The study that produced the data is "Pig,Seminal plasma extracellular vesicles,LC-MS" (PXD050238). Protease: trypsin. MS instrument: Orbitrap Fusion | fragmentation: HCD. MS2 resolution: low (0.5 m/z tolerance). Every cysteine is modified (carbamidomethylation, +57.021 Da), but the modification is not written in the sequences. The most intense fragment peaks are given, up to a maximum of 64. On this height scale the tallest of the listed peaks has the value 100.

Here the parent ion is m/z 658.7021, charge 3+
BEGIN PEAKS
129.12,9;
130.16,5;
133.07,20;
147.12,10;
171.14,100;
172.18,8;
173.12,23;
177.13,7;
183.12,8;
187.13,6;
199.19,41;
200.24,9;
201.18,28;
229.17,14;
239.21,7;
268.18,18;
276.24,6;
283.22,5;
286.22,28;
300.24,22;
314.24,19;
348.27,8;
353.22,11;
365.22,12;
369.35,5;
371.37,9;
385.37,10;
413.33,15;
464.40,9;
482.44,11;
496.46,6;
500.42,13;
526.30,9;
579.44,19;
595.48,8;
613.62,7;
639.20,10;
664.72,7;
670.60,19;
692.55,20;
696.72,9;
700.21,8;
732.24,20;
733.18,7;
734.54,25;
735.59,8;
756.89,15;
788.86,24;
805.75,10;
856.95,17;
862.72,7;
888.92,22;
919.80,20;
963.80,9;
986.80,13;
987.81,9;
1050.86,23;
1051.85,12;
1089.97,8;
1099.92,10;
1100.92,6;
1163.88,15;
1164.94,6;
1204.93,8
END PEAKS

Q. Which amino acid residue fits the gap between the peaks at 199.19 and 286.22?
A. The residue mass of serine (S) is 87.03, which matches the gap of 87.03.

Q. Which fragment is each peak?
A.
y1 +K: 147.12
y2 +E: 276.24
y6: 734.54
y7 +K: 862.72
y8 +T: 963.80
y9 +S: 1050.86
y10 +L: 1163.88
y11++ +L: 639.20
y12++ +D: 696.72
y13++ +A: 732.24
y14++ +I: 788.86
y16++ +SI: 888.92
b2 +VV: 199.19
b3 +S: 286.22
a2: 171.14
a7: 670.60
y8++ or y13-H2O+++: 482.44
y6 iso1: 735.59
y9 iso1: 1051.85
y10 iso1: 1164.94

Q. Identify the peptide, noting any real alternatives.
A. VVSIIADLLSTKPDM(ox)VEK
Confidence: 99%